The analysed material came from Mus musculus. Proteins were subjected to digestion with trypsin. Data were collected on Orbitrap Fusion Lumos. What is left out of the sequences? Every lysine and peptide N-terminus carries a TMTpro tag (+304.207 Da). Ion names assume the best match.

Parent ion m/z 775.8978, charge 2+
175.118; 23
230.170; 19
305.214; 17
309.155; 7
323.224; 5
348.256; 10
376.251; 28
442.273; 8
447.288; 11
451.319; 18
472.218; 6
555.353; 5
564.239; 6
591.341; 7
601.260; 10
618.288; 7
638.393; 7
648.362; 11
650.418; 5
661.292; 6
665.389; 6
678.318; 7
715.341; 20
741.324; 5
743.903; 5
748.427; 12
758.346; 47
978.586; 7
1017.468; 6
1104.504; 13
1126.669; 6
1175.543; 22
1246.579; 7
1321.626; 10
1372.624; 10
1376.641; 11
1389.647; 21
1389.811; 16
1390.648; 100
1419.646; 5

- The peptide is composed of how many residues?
  The peptide has 12 residues.

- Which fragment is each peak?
  175.118 y1 +R, 678.318 y5, 1017.468 y9, 1104.504 y10 +S, 1175.543 y11 +A, 376.251 b1 +A, 447.288 b2 +A, 591.341 b4 +SG, 648.362 b5 +G, 564.239 y4-NH3, 661.292 y5-NH3, 758.346 y6-NH3, 472.218 y8-NH3(2+), 348.256 a1, 309.155 PPN internal, 601.260 PPNYE internal, 305.214 cleaved tag

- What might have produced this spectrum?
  {"AASGGQPPNYER": "confident"}

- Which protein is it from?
  Interferon-induced transmembrane protein 3 (Ifitm3, Q9CQW9), residues 11 to 22.

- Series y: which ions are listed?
  y1, y5, y9, y10 and y11.

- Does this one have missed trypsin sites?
  No site was missed.

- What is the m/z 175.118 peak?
  m/z 175.118, ion y1, the last residue (R), charge 1+.